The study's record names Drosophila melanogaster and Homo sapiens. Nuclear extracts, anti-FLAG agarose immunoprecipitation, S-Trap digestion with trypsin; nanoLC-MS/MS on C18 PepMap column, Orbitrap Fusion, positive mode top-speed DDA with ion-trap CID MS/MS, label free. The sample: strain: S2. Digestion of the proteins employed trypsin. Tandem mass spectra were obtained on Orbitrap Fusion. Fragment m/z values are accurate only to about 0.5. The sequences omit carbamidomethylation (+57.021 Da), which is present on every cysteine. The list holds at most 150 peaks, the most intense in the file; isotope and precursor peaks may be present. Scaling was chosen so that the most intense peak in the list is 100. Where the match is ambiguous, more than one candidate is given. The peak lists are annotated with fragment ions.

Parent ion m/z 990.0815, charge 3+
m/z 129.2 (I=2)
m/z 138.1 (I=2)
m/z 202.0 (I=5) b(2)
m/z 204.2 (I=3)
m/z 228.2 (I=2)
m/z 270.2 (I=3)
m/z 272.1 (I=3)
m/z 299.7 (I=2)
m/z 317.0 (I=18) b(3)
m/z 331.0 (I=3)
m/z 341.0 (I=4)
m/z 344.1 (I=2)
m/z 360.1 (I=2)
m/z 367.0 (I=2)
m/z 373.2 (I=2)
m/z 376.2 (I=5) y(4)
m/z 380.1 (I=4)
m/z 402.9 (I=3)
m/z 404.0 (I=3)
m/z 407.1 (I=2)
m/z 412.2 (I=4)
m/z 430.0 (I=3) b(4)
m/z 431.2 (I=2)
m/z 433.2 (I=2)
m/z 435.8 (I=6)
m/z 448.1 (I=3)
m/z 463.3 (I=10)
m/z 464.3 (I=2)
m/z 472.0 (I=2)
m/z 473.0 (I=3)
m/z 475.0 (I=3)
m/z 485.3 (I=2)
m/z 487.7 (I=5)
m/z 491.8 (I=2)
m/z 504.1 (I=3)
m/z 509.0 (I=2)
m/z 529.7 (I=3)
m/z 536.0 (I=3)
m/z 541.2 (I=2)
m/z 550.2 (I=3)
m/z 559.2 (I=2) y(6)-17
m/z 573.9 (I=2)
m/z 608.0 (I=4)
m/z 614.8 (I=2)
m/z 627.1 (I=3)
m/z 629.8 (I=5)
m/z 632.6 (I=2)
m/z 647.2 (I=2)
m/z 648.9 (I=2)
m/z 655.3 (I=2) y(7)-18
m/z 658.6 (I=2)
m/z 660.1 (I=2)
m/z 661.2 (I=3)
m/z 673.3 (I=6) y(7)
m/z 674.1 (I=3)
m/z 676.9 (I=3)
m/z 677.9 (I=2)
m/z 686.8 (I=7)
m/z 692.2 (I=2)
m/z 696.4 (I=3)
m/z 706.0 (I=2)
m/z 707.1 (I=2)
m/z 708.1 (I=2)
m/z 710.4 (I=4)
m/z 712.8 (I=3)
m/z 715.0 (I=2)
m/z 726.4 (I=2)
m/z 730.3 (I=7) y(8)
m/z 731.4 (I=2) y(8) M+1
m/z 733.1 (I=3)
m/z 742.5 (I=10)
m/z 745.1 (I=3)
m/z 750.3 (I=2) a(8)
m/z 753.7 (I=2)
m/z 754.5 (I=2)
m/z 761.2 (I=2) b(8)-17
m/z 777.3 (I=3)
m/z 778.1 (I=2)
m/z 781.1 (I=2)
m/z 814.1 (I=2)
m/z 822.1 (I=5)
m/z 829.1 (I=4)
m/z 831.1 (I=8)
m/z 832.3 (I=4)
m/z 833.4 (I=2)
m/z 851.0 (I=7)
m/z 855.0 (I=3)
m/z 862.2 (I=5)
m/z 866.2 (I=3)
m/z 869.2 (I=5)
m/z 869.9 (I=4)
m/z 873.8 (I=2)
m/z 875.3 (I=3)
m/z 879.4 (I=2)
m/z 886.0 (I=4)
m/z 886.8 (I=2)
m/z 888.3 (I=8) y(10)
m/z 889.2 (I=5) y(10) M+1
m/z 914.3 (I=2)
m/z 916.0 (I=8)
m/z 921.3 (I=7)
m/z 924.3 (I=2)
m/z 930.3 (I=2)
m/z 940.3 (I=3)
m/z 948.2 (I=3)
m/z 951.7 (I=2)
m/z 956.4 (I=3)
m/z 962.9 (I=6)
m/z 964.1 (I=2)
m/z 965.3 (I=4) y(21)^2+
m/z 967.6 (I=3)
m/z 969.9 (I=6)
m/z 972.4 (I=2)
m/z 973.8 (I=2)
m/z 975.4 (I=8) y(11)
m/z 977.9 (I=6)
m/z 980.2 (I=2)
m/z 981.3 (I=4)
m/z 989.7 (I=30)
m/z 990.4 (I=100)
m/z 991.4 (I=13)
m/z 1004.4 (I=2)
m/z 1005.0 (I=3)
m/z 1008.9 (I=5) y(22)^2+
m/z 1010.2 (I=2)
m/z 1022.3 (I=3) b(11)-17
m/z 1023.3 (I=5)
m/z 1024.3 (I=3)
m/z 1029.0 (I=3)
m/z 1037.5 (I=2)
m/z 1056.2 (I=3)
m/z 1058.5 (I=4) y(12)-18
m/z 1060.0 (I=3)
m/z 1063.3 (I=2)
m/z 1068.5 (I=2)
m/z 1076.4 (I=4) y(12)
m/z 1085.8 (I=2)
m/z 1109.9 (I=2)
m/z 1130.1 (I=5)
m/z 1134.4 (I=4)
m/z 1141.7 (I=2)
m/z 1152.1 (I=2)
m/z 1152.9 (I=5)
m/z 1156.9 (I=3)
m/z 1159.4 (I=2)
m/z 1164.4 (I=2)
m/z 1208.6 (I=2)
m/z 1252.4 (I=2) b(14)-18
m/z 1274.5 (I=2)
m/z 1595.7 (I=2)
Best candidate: SNDISSSSSSSSSGSSSSCNTSGTGPISGGSR
Conf.: very likely
Elemental formula: C109H182N38O57S | Monoisotopic mass: 2967.2232 Da | Explained intensity: 15% | Backbone bonds with an ion: 11 of 31 | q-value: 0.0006 | Protein's organism: Drosophila melanogaster | Residues the ladder does not order: S1-N2, S12-N20, G23-T24, P26-S28, G29-R32